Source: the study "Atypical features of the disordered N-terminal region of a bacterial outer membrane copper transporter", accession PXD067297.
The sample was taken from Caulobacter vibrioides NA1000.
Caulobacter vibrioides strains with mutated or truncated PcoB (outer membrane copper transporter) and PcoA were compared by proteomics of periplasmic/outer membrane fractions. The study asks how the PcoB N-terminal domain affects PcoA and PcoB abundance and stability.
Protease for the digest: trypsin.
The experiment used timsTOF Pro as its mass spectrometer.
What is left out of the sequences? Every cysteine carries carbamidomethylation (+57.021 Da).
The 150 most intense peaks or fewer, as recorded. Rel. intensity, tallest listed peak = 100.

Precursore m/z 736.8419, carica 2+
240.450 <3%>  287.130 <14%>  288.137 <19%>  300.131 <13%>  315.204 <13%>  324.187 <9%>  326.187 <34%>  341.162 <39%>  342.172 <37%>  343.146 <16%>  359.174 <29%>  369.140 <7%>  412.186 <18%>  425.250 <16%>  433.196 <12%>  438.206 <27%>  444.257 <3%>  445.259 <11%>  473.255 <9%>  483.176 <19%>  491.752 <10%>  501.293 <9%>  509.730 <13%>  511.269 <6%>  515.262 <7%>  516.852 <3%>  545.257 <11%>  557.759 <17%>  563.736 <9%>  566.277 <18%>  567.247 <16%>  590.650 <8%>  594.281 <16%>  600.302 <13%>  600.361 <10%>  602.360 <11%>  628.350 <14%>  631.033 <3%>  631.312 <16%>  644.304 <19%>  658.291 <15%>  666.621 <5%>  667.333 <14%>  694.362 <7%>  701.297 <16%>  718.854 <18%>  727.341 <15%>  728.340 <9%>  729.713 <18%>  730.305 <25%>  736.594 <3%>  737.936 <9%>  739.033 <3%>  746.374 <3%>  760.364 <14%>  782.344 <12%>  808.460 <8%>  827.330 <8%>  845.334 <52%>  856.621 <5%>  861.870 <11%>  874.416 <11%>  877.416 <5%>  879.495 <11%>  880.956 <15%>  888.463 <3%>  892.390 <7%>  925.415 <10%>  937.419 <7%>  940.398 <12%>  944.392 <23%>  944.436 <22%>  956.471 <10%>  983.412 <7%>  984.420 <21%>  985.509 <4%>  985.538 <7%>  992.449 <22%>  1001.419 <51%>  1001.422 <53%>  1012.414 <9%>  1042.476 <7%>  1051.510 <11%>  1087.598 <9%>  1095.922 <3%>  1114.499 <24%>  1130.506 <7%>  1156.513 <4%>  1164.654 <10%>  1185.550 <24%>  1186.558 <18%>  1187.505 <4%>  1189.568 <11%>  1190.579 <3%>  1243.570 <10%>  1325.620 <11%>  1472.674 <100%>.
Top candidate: WTALGVDYEM[+15.9949]SGK - 0.99
Mods: oxidation on M10; Formula: C65H97N15O22S; Monoisotopic mass: 1471.6653 Da; Mass error: +2.7 ppm; Share of listed intensity explained: 37%; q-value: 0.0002; Source protein: Lysine--tRNA ligase (lysS, B8GXH3)
Explained peaks: b_2 (288.137), b_3-H2O (341.162), b_3 (359.174), y_4 (438.206), b_5-H2O (511.269), y_10^2 (557.759), y_5 (567.247), b_6 (628.350), y_6 (730.305), y_7-H2O (827.330), y_7 (845.334), y_8 (944.392), y_9-H2O (983.412), y_9-NH3 (984.420), y_9 (1001.422), y_10 (1114.499), y_11 (1185.550), y_11 M+1 (1186.558), precursor (1472.674)